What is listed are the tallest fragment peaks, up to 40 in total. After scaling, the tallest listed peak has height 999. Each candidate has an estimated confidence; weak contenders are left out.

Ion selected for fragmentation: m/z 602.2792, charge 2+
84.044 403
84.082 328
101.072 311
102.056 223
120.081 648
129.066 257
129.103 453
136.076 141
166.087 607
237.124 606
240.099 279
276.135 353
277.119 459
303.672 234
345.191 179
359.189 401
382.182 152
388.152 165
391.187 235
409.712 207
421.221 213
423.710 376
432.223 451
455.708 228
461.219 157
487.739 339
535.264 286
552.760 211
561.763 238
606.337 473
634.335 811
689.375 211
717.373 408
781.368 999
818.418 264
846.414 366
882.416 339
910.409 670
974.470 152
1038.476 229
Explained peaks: 166.087 is y1 | 421.221 is b3 | 535.264 is b4 | 634.335 is b5 | 781.368 is b6 | 391.187 is b6++ | 910.409 is b7 | 455.708 is b7++ | 1038.476 is b8 | 276.135 is y2-H2O | 277.119 is y2-NH3 | 461.219 is y7-H2O++ | 717.373 is b6-CH4SO | 382.182 is b6-H2O++ | 846.414 is b7-CH4SO | 974.470 is b8-CH4SO | 237.124 is a2 | 606.337 is a5 | 882.416 is a7 | 84.044 is imm. E-H2O | 101.072 is imm. Q | 102.056 is imm. E | 120.081 is imm. F | 136.076 is imm. Y
Suggested sequence: TYRNVM(ox)EQF
Match probability: 0.99
Alternative assignments: n/a
Molecular formula: C52H78N14O17S
Theoretical neutral mass: 1202.5390 Da
Intensity explained: 67%
Cleavages seen: 6 of 8
Organism: Homo sapiens
Precursor neutral mass: 1202.544 Da

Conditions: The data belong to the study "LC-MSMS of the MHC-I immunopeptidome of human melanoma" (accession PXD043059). Organism(s): Homo sapiens. The peptides went into the measurement without being digested by a protease. The instrument used was orbitrap.